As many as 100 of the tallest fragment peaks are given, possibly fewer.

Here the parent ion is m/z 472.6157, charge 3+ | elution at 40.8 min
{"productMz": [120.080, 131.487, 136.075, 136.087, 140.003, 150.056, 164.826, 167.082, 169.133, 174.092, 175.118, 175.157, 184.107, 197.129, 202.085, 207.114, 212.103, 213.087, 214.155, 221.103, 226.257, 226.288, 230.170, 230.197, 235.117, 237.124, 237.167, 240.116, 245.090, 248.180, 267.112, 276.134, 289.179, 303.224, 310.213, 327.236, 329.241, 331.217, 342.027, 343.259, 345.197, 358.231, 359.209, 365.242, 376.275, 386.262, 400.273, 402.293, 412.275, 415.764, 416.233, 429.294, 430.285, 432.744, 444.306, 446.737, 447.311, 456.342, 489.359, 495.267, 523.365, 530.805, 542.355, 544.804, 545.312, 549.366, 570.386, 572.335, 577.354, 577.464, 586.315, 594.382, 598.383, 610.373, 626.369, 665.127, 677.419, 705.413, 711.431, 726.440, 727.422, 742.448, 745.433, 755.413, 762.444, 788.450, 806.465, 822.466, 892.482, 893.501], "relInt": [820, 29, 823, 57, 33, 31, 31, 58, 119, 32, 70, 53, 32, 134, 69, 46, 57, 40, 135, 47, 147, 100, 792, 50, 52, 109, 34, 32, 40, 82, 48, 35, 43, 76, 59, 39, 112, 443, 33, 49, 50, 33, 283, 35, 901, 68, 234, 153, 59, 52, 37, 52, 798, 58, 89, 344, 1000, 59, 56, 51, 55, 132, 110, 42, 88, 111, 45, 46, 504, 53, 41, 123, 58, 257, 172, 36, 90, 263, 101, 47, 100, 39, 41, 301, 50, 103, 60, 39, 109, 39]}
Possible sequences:
1) (tmt)-TVFQTYAK(tmt) (confidence 99%)
Calculated mass: 1414.8226 Da | Precursor mass error: +1.9 ppm | Explained intensity: 58% | Cleavages seen: 7 of 7 | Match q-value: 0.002 | Source protein: Unhealthy ribosome biogenesis protein 2 homolog (URB2, Q14146) | Residues: 455-462 | Species: Homo sapiens
Annotation: 447.311: y2, 376.275: y1, 136.075: imm(Y), 120.080: imm(F), 430.285: b2, 230.170: cleaved tag, 577.354: b3, 331.217: b1, 705.413: b4, 610.373: y3, 402.293: a2, 549.366: a3, 788.450: b5-H2O, 711.431: y4, 677.419: a4, 303.224: a1, 806.465: b5, 412.275: b2-H2O, 276.134: internal-FQ

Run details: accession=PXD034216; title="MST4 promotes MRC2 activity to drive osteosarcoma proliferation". Source organism: Homo sapiens. Enzymatic digestion was performed using trypsin. Note that the data were acquired on Orbitrap Fusion with HCD fragmentation.